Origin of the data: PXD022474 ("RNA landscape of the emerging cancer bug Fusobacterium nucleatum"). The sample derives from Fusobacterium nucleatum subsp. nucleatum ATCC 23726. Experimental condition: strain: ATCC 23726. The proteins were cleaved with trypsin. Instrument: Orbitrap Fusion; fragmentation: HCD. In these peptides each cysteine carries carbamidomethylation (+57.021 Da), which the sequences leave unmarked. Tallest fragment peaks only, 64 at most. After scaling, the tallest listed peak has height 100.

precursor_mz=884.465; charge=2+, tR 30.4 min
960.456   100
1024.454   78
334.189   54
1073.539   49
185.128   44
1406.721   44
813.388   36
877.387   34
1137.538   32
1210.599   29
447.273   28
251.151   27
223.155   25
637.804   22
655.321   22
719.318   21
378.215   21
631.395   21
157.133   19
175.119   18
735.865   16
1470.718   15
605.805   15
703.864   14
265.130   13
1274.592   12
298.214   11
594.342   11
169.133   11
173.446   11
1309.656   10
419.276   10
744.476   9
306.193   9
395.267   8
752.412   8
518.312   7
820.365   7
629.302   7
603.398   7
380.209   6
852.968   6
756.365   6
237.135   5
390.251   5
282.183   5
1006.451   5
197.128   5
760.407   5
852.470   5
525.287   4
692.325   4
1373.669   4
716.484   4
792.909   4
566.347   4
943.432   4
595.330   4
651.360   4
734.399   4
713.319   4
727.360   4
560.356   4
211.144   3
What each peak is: y1 +R (175.119), y6 (719.318), y7 +T (820.365), y8 +G (877.387), y9 +F (1024.454), y10 +I (1137.538), y11 +H (1274.592), y11++ (637.804), y12 +V (1373.669), y13 +P (1470.718), y13++ (735.865), b2 +AI (185.128), b3 +I (298.214), b4 +P (395.267), b6 +VH (631.395), b7 +I (744.476), y6-CH4SO (655.321), y7-CH4SO (756.365), y8-CH4SO (813.388), y9-CH4SO (960.456), y9-H2O (1006.451), y10-CH4SO (1073.539), y11-CH4SO (1210.599), y11-CH4SO++ (605.805), y13-CH4SO (1406.721), y13-CH4SO++ (703.864), a2 (157.133), a6 (603.398), a7 (716.484), p-CH4SO++ (852.470), int(PVH) (334.189), int(IPVH) (447.273), int(PVHIF) (594.342), int(PVHIFG) (651.360), p-CH4SO++ iso1 (852.968)
Top hit: AIIPVHIFGTPANM(+15.99)DR, near certain
Mods: oxidation on M14 | Explained intensity: 78% | Bond coverage: 10 of 15 | Residues whose order the peaks leave open: A1-I2, P11-D15